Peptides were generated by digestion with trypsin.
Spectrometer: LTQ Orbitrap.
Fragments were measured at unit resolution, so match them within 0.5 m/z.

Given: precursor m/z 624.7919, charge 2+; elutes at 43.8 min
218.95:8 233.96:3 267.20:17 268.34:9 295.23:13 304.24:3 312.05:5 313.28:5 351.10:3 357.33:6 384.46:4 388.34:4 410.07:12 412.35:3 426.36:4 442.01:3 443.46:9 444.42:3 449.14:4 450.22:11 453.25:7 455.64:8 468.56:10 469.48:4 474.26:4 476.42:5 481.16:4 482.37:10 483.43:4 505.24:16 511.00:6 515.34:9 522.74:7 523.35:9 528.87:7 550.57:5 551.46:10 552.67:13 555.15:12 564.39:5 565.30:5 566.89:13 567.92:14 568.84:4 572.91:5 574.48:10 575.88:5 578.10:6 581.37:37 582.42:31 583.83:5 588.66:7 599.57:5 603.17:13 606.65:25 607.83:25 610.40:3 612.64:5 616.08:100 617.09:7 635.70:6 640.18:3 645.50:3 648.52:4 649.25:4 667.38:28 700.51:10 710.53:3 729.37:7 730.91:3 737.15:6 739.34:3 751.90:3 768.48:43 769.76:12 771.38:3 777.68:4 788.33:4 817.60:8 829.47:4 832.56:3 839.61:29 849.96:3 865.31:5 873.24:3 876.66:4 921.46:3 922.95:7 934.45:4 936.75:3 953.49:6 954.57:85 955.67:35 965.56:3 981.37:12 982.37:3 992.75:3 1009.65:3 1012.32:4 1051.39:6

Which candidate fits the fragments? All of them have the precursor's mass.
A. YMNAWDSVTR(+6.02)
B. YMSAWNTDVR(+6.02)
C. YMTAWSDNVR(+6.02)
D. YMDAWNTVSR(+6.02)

Answer D: YMDAWNTVSR(+6.02).

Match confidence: 0.99
Fragment annotation: 267.20 is a2 | 295.23 is b2 | 453.25 is a4 | 481.16 is b4 | 564.39 is y5-H2O | 582.42 is y5 | 616.08 is parent-H2O^2+ | 649.25 is b5-H2O | 667.38 is b5 | 768.48 is y6 | 839.61 is y7 | 954.57 is y8 | 955.67 is y8 13C | 981.37 is b8 | 982.37 is b8 13C